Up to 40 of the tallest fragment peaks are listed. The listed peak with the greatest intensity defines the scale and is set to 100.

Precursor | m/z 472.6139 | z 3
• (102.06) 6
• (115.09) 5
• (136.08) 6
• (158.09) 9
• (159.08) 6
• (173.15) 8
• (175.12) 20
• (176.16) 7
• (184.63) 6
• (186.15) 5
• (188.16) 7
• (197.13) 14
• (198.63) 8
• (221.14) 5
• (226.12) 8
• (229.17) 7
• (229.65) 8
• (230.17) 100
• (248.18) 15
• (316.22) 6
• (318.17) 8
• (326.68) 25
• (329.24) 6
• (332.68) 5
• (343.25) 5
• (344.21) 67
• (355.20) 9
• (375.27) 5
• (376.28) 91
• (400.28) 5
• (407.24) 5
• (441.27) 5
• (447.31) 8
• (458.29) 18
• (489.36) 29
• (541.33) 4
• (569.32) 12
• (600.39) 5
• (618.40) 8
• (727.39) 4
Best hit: [+229.1629]-NPQTGAEIK[+229.1629]
Assignment confidence: confident, 99%
Runners-up: -
Theoretical neutral mass: 1414.8186 Da; Mass error: +0.9 ppm; Intensity explained: 61%; Bonds covered: 7 of 8; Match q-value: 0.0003
Peak assignments:
  230.17 intact tag
  376.28 y1
  344.21 b1
  489.36 y2
  569.32 b3
  226.12 internal PQ
  618.40 y3
  316.22 a1
  102.06 imm(E)
  159.08 internal TG
  441.27 b2
  600.39 y3-H2O
  727.39 b5
  541.33 a3

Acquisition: The digesting enzyme was trypsin. For these measurements the instrument was Q Exactive HF and fragmentation was done by HCD.